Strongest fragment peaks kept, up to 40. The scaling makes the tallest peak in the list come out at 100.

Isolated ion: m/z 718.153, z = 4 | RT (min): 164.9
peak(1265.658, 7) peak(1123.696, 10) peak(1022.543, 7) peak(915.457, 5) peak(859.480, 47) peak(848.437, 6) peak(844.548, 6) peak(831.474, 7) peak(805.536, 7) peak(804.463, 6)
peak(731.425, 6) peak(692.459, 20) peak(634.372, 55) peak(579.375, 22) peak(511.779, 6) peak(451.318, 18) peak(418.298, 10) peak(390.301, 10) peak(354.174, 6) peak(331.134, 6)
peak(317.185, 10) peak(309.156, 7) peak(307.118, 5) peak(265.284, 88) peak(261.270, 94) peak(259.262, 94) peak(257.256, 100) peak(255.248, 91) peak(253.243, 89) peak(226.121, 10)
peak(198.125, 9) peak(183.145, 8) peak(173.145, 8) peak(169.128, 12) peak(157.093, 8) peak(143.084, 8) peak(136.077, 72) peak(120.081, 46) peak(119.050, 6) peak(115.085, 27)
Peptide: [+304.2071]-ITDPQYFLDTPQQAAAILQK[+304.2071] (prob. 90%)
Elemental formula: C119[13C]14H211N27[15N]4O38 | Calculated monoisotopic mass: 2868.5882 Da | Share of listed intensity explained: 31% | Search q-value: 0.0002 | Observed mass: 2868.583 Da | Residues whose order the peaks leave open: T2-D3, F7-A16
Peak identities: {"120.081": "immonium F", "136.077": "immonium Y", "354.174": "int(PQQ)", "390.301": "a(1)", "418.298": "b(1)", "451.318": "y(1)", "579.375": "y(2)", "634.372": "b(3)", "692.459": "y(3)", "731.425": "b(4)", "805.536": "y(4)", "859.480": "b(5)", "1022.543": "b(6)", "1265.658": "b(8)-NH3"}

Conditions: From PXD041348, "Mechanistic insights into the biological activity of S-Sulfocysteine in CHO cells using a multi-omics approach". Sample: Cricetulus griseus. Conditions of this sample: run type: fraction series; strain: CHO-K1 GS; material: cells; extract: tryptic peptides, high pH reversed-phase fraction; fraction: fraction 3. Cleaved with trypsin. Tandem mass spectra were obtained on timsTOF Pro.